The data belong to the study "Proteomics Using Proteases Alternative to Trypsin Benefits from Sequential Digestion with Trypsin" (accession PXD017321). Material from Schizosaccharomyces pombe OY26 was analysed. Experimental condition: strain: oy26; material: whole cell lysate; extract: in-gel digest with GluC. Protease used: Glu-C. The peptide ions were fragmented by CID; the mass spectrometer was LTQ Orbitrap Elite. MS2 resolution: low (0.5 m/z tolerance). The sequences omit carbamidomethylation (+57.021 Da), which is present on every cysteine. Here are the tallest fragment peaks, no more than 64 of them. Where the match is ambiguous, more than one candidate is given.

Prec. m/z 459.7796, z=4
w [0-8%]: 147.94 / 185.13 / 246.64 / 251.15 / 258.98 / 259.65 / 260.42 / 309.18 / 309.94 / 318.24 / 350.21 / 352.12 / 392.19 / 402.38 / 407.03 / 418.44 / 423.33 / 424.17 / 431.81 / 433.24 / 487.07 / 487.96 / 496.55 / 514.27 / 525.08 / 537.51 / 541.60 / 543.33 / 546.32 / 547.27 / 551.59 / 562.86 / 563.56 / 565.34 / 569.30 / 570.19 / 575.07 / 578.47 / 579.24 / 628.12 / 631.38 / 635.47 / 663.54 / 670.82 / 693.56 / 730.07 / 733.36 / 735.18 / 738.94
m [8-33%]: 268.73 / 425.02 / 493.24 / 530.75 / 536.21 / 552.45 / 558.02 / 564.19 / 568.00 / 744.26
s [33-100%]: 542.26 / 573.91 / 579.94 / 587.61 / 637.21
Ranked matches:
1. VLHTLVAQKLKKSIEE (99%)
Modifications: none
Chemical formula: C83H146N22O24
Theoretical neutral mass: 1835.0880 Da
Precursor mass error: +0.7 ppm
Share of listed intensity explained: 55%
Bonds covered: 7 of 15
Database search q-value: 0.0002
Protein match: Fatty acid synthase subunit alpha (fas2, Q10289)
Protein's organism: Schizosaccharomyces pombe
Neutral mass: 1835.089 Da
Marked peaks:
m/z 587.61: y10++
m/z 579.94: y15+++
m/z 542.26: y14+++
m/z 637.21: y11++
m/z 564.19: b5
m/z 744.26: y13++
m/z 425.02: y11+++
m/z 558.02: b15-H2O+++ or b15-NH3+++
m/z 693.56: y12++
m/z 185.13: a2
m/z 565.34: b5 13C
m/z 350.21: b3
m/z 147.94: y1
m/z 663.54: b6